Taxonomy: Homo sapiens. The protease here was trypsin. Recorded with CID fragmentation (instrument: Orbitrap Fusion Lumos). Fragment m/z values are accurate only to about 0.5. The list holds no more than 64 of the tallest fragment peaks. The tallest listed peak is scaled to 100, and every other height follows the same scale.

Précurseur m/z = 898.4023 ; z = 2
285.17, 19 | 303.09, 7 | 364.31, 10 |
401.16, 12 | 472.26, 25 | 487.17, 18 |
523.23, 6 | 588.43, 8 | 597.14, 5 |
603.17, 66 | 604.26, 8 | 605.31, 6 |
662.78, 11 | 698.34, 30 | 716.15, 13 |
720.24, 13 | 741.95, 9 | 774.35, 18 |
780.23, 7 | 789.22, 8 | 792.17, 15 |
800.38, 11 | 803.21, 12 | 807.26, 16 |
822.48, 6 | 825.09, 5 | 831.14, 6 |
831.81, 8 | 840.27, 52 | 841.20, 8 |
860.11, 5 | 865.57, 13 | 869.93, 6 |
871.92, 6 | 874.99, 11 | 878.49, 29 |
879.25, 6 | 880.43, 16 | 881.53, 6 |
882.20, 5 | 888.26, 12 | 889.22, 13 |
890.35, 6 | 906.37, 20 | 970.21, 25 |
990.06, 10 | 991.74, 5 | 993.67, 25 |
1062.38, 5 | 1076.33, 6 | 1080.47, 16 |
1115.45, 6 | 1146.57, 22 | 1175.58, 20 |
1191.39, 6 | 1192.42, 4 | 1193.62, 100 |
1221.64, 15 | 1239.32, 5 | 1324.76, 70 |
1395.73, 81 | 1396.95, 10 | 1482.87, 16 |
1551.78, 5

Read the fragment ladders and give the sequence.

The neutral mass calculated from the precursor m/z 898.4023 and charge 2+ is 1794.790 Da.

y series, read from the C-terminus, starting from water plus a proton (19.018):
y ion 401.16: +382.14 = an unread stretch
y ion 472.26: +71.10 = A
y ion 603.17: +130.91 = M
y ion 716.15: +112.98 = L/I
y ion 803.21: +87.06 = S
y ion 1076.33: +273.12 = a mass that would fit C(+57.02) + L/I, or S + W
y ion 1191.39: +115.06 = D
Last y ion to whole peptide (MH+): 604.41 = an unread stretch

From a start of one proton (1.007), the b ions read from the N-terminal end:
b ion 720.24: +719.23 = an unread stretch
b ion 807.26: +87.02 = S
b ion 906.37: +99.11 = V
b ion 993.67: +87.30 = S
b ion 1080.47: +86.80 = S
b ion 1193.62: +113.15 = L/I
b ion 1324.76: +131.14 = M
b ion 1395.73: +70.97 = A
b ion 1482.87: +87.14 = S
Delta mass, final b ion to full peptide (MH+ minus water): 294.92 = an unread stretch

The steps fix [604.41 Da]DSVSSLMAS[294.92 Da], where a mass stands for residues that they leave open. L stands for leucine or isoleucine, which have the same mass.

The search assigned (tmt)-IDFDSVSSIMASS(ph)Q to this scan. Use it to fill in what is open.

604.41: (tmt)-IDF, 604.342 by calculation
294.92: S(ph)Q, 295.057 by calculation
Whole peptide: calculated 1794.795 Da, measured 1794.790.

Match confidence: 0.98
What each peak is:
303.09 y3-H3PO4
401.16 y3
472.26 y4
603.17 y5
604.26 y5 isotope
698.34 y6-H2O
716.15 y6
720.24 b4
789.22 b5-H2O
792.17 y8-H3PO4
803.21 y7
807.26 b5
878.49 a6
889.22 precursor-H2O++
906.37 b6
993.67 b7
1062.38 b8-H2O
1076.33 y10
1080.47 b8
1175.58 b9-H2O
1191.39 y11
1192.42 y11 isotope
1193.62 b9
1324.76 b10
1395.73 b11
1482.87 b12
1551.78 b13-H3PO4